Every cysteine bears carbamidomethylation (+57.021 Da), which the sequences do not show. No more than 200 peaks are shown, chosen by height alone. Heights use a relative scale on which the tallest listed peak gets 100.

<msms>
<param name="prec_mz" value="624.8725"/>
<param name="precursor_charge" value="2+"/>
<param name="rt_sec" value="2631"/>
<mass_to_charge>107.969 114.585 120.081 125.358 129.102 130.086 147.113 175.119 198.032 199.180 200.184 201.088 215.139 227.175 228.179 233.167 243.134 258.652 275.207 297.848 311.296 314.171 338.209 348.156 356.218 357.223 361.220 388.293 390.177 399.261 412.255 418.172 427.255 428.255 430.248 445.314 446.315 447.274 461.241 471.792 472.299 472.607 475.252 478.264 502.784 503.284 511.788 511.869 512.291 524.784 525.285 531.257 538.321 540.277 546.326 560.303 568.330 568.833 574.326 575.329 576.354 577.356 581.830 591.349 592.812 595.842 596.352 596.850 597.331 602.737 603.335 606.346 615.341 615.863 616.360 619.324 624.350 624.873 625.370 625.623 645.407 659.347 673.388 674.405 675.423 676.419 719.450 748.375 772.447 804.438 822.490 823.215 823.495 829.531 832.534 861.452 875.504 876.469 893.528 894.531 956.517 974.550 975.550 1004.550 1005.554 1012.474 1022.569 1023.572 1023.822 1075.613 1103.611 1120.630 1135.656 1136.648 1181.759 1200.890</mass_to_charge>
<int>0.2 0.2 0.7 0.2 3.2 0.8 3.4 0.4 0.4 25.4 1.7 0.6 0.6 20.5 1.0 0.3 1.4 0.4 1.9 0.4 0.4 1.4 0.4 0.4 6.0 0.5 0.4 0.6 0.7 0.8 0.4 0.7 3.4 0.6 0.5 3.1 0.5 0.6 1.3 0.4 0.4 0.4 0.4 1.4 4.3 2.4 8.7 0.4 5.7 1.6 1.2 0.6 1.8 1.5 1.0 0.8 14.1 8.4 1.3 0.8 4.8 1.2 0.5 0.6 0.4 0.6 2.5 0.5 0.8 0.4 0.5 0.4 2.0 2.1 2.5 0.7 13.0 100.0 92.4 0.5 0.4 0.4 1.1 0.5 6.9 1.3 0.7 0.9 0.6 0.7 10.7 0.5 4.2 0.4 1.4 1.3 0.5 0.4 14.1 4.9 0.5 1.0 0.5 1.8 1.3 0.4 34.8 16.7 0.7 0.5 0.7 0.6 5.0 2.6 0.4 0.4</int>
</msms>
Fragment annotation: 120.081 -> imm(F), 129.102 -> y1-H2O, 130.086 -> y1-NH3, 147.113 -> y1, 199.180 -> a2, 200.184 -> a2 M+1, 201.088 -> int. EA, 215.139 -> int. LE-CO, 227.175 -> b2, 228.179 -> b2 M+1, 243.134 -> int. LE, 275.207 -> y2, 314.171 -> int. LEA, 348.156 -> int. EAF, 356.218 -> b3, 357.223 -> b3 M+1, 388.293 -> y3, 399.261 -> a4, 427.255 -> b4, 428.255 -> b4 M+1, 430.248 -> int. MGLK, 445.314 -> y4, 446.315 -> y4 M+1, 447.274 -> y8^2+, 461.241 -> int. LEAF, 502.784 -> y9-H2O^2+, 503.284 -> y9-H2O^2+ M+1, 511.788 -> y9^2+, 512.291 -> y9^2+ M+1, 546.326 -> a5, 568.330 -> y10^2+, 568.833 -> y10^2+ M+1, 574.326 -> b5, 575.329 -> b5 M+1, 576.354 -> y5, 577.356 -> y5 M+1, 615.863 -> precursor-H2O^2+, 616.360 -> precursor-NH3^2+, 624.873 -> precursor^2+, 625.370 -> precursor^2+ M+1, 673.388 -> b6, 675.423 -> y6, 804.438 -> b7, 822.490 -> y7, 823.495 -> y7 M+1, 861.452 -> b8, 893.528 -> y8, 894.531 -> y8 M+1, 956.517 -> b9-H2O, 974.550 -> b9, 975.550 -> b9 M+1, 1004.550 -> y9-H2O, 1005.554 -> y9-H2O M+1, 1022.569 -> y9, 1023.572 -> y9 M+1, 1135.656 -> y10
Best candidate: ILEAFVMGLKK
How sure: near certain
Modified residues: none
Elemental formula: C59H101N13O14S
Mass error: -0.6 ppm
Share of listed intensity explained: 89%
Bond coverage: 10 of 10
Likely co-fragmented peptide: SSGWIKLPSFK (2+), giving 418.172 -> b4, 478.264 -> y4, 531.257 -> b5, 591.349 -> y5, 659.347 -> b6, 719.450 -> y6, 832.534 -> y7

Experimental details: The sample: run type: standard. Fragmentation = HCD. Material: synthetic peptides.